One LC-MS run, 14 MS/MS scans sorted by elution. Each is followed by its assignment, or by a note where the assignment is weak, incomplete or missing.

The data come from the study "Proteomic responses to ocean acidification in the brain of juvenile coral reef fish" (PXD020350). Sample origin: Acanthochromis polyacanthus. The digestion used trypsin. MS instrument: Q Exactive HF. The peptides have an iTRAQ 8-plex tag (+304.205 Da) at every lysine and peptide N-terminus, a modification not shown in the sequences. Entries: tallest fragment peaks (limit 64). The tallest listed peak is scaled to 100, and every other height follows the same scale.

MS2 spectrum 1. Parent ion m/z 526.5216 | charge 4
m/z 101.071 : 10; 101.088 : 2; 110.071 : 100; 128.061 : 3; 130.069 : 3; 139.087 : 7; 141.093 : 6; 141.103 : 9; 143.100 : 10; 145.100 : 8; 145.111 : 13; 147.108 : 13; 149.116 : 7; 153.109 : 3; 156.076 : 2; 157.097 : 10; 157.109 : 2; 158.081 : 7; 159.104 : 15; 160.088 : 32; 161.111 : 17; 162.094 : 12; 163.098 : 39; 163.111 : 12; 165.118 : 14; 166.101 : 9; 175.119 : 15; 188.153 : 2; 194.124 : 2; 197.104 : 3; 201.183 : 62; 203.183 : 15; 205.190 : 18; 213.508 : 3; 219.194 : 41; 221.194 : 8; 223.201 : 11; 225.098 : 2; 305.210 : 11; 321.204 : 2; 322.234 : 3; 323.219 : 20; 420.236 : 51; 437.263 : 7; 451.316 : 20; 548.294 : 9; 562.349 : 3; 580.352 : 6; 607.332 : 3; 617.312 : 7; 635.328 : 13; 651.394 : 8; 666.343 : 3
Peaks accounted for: y_1 (451.316), y_2 (580.352), y_3 (651.394), y_8²⁺ (666.343), b_1 (420.236), b_2 (548.294), b_3 (635.328), y_2-H2O (562.349), b_3-H2O (617.312), a_3 (607.332), immonium Q (101.071), immonium H (110.071), tag ion (305.210)
Interpretation: DQSHEEREHAEK (95%)
Protein: Ferritin (FTH1, A0A3Q1G0P1)
Precursor neutral mass: 2102.057 Da

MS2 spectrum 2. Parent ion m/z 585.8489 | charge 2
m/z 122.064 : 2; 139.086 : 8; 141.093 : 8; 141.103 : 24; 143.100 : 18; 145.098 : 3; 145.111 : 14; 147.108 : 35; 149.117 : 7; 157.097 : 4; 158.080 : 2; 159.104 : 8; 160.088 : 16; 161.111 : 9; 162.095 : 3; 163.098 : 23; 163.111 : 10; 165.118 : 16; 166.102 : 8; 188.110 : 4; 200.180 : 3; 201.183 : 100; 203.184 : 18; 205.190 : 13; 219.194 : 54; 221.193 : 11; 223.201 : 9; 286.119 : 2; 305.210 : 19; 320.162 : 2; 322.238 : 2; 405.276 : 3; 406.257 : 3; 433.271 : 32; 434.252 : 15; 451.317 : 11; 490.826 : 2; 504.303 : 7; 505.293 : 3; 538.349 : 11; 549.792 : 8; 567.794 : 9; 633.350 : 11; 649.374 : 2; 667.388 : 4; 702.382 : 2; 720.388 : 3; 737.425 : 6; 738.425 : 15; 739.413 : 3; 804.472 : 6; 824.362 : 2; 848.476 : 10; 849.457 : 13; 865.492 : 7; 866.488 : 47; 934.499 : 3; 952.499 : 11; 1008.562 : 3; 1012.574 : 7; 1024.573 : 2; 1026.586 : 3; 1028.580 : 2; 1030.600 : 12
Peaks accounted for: none made
Interpretation: no peptide assigned
Precursor neutral mass: 1169.683 Da

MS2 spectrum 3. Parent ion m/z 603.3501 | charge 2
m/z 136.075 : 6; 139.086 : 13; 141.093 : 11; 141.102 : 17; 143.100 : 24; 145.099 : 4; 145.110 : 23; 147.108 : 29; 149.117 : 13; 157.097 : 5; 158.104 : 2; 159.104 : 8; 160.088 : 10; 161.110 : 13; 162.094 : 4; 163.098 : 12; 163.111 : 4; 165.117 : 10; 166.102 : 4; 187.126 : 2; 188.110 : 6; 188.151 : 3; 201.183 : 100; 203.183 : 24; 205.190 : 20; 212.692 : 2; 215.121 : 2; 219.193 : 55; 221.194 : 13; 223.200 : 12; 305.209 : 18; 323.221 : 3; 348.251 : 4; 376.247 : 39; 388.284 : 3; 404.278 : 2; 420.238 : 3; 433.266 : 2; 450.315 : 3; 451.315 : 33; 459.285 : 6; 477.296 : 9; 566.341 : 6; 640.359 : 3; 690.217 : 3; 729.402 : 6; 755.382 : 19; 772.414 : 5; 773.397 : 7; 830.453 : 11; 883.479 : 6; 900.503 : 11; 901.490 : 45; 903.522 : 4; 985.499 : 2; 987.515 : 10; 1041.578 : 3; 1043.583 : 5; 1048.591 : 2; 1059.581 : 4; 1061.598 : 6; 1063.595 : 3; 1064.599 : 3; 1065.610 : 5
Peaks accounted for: none made
Interpretation: none found
Precursor neutral mass: 1204.686 Da

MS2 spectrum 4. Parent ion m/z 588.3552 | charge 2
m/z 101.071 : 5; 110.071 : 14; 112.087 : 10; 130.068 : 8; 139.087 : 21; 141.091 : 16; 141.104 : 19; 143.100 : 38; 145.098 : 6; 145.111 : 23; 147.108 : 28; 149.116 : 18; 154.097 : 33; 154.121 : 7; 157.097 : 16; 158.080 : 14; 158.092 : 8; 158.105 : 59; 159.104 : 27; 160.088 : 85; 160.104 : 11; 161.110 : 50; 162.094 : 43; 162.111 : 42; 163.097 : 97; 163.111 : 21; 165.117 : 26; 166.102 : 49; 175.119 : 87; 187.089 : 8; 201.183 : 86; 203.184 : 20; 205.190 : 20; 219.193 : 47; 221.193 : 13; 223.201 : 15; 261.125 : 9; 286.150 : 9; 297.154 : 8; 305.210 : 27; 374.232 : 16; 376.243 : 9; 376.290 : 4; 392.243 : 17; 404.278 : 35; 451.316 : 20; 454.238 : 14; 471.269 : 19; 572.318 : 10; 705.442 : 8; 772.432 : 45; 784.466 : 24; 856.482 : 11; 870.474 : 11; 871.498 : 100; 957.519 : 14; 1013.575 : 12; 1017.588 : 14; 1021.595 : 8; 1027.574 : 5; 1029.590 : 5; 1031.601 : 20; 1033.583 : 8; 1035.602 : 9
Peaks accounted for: y_1 (175.119), y_4 (471.269), y_5 (572.318), y_7 (772.432), b_1 (404.278), b_4 (705.442), y_1-NH3 (158.092), y_2-NH3 (286.150), y_4-NH3 (454.238), a_1 (376.290), immonium Q (101.071), immonium R-NH3 (112.087), tag ion (305.210)
Interpretation: VSITPAQR (65%)
Precursor neutral mass: 1174.696 Da

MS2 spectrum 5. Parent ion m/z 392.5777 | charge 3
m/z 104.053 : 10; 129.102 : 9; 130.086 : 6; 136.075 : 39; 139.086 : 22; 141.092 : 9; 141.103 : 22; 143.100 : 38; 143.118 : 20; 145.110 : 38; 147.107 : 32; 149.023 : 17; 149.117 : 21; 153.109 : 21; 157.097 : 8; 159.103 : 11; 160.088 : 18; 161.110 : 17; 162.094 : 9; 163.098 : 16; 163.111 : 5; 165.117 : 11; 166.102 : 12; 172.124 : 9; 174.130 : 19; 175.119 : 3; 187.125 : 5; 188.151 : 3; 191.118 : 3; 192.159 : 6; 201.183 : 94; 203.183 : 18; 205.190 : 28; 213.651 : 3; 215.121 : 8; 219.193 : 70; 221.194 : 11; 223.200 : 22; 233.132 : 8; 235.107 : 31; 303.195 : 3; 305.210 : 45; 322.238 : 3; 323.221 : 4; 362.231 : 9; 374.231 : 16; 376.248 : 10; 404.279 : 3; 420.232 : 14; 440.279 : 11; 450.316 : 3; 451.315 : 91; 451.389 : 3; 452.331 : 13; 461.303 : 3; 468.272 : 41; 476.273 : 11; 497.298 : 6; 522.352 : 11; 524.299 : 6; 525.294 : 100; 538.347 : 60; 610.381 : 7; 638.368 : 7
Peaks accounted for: none made
Interpretation: none found
Precursor neutral mass: 1174.711 Da

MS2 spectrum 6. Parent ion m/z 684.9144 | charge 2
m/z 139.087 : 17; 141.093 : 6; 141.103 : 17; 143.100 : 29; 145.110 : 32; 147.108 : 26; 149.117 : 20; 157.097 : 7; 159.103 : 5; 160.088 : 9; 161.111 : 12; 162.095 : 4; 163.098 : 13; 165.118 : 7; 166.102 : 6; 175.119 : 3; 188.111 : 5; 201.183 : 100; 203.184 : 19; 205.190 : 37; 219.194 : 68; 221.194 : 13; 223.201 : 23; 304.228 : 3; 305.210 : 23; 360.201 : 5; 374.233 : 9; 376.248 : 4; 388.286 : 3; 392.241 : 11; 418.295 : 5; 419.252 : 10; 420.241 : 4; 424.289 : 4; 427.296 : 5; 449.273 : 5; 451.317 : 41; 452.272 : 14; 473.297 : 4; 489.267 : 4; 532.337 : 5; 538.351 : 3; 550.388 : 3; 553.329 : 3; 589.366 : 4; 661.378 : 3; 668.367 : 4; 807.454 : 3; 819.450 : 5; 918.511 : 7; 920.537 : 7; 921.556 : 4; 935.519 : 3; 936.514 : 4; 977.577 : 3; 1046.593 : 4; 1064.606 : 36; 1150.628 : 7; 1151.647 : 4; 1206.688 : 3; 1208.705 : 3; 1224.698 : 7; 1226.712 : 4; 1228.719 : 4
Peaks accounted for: y_1 (451.317), y_2 (550.388), b_1 (419.252), b_2 (532.337), b_3 (661.378), b_5 (819.450), b_6 (918.511), tag ion (305.210)
Interpretation: NLESAVK (60%)
Precursor neutral mass: 1367.814 Da

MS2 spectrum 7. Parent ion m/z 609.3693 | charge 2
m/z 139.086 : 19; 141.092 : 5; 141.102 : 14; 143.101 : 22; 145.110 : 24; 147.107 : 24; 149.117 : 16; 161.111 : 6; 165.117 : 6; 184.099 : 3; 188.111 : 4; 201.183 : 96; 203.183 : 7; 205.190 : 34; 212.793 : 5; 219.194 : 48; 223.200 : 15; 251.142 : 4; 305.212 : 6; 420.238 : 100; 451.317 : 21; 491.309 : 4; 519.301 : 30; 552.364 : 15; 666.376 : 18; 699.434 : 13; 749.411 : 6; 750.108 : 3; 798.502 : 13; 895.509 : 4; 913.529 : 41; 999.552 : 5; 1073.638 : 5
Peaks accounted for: none made
Interpretation: unknown
Precursor neutral mass: 1216.724 Da

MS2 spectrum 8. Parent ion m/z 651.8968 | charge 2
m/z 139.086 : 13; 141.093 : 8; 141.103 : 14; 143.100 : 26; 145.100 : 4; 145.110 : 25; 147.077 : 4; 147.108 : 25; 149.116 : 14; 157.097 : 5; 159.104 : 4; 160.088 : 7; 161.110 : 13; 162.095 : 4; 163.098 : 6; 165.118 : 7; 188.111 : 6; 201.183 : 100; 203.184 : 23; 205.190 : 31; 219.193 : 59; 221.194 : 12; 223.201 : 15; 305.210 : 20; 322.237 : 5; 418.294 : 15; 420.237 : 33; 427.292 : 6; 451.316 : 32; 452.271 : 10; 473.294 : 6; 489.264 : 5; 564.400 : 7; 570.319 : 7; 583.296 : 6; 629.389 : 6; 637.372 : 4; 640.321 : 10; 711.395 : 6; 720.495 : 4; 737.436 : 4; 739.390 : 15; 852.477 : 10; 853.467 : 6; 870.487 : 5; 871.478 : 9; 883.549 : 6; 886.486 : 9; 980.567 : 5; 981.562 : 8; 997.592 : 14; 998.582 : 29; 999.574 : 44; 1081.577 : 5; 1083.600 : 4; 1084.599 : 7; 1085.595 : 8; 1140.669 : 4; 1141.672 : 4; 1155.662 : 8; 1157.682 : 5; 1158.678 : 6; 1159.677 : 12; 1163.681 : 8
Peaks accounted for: none made
Interpretation: none found
Precursor neutral mass: 1301.779 Da

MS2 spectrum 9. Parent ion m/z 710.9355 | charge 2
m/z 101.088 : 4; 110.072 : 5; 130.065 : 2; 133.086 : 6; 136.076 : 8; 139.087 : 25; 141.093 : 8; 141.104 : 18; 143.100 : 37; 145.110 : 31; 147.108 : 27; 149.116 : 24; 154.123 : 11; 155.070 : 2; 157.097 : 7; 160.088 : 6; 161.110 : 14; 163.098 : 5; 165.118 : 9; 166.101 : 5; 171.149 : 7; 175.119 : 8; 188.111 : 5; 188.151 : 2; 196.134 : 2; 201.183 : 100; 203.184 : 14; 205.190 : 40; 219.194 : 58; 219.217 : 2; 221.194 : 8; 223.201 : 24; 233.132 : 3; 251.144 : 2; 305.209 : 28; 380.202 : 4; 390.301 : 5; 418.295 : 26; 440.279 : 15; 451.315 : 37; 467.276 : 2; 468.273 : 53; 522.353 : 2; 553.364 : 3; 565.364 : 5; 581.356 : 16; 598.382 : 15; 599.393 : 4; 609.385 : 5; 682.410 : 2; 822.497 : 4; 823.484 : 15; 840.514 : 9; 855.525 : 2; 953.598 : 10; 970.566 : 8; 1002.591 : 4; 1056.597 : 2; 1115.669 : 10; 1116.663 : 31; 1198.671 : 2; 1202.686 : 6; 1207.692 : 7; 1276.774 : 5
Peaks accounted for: none made
Interpretation: no confident match
Precursor neutral mass: 1419.856 Da

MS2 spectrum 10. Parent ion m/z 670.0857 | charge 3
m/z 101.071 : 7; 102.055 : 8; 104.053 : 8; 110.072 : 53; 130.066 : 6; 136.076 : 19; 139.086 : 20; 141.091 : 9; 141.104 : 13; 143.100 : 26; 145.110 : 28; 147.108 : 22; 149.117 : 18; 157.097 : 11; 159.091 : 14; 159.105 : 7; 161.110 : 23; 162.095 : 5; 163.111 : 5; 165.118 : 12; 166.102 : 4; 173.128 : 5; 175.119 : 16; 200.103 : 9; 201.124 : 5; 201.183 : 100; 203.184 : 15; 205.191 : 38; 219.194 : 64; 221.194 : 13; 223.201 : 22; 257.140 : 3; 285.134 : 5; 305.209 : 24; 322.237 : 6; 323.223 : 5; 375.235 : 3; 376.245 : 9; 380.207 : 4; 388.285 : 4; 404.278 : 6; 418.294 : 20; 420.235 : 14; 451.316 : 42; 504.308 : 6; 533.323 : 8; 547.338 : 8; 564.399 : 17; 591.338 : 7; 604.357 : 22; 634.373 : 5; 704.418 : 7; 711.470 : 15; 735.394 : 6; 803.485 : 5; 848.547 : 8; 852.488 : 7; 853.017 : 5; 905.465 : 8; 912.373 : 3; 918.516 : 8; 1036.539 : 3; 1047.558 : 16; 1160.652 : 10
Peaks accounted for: y_1 (451.316), y_5 (848.547), b_1 (418.294), b_2 (547.338), b_3 (634.373), immonium Q (101.071), immonium E (102.055), tag ion (305.209)
Interpretation: IESLTAQLAGLRK (45%)
Precursor neutral mass: 2007.235 Da

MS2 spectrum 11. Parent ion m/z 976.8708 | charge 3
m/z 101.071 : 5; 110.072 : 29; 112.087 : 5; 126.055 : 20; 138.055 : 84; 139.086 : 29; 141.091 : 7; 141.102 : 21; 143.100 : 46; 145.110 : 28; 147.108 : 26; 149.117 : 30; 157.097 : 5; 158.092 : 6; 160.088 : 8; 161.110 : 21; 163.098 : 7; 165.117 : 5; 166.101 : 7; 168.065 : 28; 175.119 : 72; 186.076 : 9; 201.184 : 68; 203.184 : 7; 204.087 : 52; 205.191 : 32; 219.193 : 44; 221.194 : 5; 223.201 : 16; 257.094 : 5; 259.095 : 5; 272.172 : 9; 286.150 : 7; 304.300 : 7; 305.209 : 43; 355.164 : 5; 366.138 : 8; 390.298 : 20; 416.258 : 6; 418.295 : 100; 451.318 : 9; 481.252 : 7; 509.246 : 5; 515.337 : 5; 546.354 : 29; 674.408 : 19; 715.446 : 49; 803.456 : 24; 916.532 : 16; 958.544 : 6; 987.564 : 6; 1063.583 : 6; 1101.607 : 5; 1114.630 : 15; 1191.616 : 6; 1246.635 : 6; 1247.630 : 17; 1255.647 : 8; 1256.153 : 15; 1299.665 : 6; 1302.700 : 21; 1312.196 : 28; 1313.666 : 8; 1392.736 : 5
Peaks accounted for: none made
Interpretation: no reliable match
Precursor neutral mass: 2927.591 Da

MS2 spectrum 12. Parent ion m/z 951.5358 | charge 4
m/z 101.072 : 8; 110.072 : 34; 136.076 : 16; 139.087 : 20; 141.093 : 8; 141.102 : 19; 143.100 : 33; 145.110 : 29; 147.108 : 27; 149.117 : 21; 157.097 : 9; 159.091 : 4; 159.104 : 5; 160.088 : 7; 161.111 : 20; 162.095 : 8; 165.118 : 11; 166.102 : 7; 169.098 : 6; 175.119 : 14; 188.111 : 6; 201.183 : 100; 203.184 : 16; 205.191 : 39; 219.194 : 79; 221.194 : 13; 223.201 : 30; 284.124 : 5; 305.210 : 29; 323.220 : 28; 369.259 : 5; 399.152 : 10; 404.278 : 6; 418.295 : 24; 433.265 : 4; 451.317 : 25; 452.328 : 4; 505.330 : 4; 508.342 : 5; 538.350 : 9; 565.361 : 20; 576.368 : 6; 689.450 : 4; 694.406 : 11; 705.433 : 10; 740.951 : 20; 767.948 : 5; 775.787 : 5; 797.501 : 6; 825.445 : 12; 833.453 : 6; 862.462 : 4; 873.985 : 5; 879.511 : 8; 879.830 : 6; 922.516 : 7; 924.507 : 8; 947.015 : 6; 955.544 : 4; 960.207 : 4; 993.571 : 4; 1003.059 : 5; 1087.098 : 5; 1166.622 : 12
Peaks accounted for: none made
Interpretation: no confident match
Precursor neutral mass: 3802.114 Da

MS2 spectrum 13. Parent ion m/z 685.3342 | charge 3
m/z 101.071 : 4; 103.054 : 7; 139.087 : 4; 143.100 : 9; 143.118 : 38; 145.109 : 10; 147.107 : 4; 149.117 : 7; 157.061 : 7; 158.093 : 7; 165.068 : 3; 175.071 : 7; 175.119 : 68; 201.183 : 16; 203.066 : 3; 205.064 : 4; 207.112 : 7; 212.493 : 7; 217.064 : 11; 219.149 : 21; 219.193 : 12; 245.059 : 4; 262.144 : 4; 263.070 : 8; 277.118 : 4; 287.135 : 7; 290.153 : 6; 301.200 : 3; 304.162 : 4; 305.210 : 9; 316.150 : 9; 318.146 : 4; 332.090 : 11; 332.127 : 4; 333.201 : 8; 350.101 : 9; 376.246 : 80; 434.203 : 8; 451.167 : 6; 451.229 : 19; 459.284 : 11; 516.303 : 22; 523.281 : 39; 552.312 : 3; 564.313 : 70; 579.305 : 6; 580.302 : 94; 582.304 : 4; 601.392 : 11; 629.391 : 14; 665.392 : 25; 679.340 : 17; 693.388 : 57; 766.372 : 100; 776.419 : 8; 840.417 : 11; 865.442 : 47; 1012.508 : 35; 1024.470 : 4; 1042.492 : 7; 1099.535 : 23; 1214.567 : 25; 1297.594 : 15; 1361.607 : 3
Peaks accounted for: none made
Interpretation: unknown
Precursor neutral mass: 2052.981 Da
A peptide near this m/z would explain some peaks: AM(+15.99)GIM(+15.99)NSFVSDIFER (3+), giving y_1 (175.119), y_2 (304.162), y_3 (451.229), y_4 (564.313), b_3 (580.302), y_5 (679.340), b_4 (693.388), y_6 (766.372), y_7 (865.442), y_8 (1012.508), y_9 (1099.535)

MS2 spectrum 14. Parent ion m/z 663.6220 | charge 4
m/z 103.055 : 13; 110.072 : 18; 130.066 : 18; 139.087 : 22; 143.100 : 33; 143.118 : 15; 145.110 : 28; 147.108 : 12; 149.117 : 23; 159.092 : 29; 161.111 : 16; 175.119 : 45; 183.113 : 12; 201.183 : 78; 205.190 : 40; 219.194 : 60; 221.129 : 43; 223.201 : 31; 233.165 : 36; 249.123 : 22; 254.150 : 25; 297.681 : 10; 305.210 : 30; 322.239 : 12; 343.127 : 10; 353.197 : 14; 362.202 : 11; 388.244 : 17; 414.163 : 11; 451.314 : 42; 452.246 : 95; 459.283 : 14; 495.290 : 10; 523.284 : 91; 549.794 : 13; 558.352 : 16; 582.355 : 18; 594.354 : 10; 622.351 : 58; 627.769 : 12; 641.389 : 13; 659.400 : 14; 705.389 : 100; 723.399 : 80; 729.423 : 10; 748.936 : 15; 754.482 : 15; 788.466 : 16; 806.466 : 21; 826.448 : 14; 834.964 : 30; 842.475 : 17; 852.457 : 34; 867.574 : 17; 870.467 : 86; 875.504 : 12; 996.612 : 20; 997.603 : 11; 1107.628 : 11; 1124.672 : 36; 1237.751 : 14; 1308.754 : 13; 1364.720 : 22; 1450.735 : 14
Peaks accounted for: none made
Interpretation: not identified
Precursor neutral mass: 2650.459 Da